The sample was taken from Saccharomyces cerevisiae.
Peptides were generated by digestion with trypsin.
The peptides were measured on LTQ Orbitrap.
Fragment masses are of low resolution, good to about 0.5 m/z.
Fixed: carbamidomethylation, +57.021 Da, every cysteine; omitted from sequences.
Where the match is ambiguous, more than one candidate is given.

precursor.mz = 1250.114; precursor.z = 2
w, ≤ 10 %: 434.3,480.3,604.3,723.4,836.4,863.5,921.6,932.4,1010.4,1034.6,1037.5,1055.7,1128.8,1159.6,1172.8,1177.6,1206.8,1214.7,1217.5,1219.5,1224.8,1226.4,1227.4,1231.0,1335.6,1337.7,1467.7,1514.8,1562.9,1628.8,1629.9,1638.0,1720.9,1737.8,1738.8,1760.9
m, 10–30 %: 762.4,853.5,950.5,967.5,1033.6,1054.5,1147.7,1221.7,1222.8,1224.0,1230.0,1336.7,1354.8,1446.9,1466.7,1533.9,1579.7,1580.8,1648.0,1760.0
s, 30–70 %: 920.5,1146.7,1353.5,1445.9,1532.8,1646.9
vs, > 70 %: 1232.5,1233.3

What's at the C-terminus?
Arginine (R)

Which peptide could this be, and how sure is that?
HNNNPYLNSPSDILGTGTGIASTR - 0.99

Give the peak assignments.
y(4) = 434.3; y(6) = 604.3; y(8) = 762.4; y(9) = 863.5; y(10) = 920.5; y(11) = 1033.6; y(12) = 1146.7; y(15) = 1445.9; y(16) = 1532.8; y(17) = 1646.9; y(18) = 1760.0; b(4) = 480.3; b(7) = 853.5; b(8) = 967.5; b(9) = 1054.5; b(12) = 1353.5; b(13) = 1466.7; b(14) = 1579.7; b(16) = 1737.8; y(12)-H2O = 1128.8; y(16)-H2O = 1514.8; y(17)-H2O = 1628.8; b(7)-NH3 = 836.4; b(8)-NH3 = 950.5; b(9)-NH3 = 1037.5; b(11)-NH3 = 1221.7; b(12)-H2O = 1335.6; b(12)-NH3 = 1336.7; b(14)-NH3 = 1562.9; b(16)-NH3 = 1720.9; y(10)+i = 921.6; y(11)+i = 1034.6; b(9)+i = 1055.7; y(12)+i = 1147.7; b(11)-NH3+i = 1222.8; b(12)-NH3+i = 1337.7; y(15)+i = 1446.9; b(13)+i = 1467.7; y(16)+i = 1533.9; b(14)+i = 1580.8; y(17)+i = 1648.0; b(16)+i = 1738.8; y(18)+i = 1760.9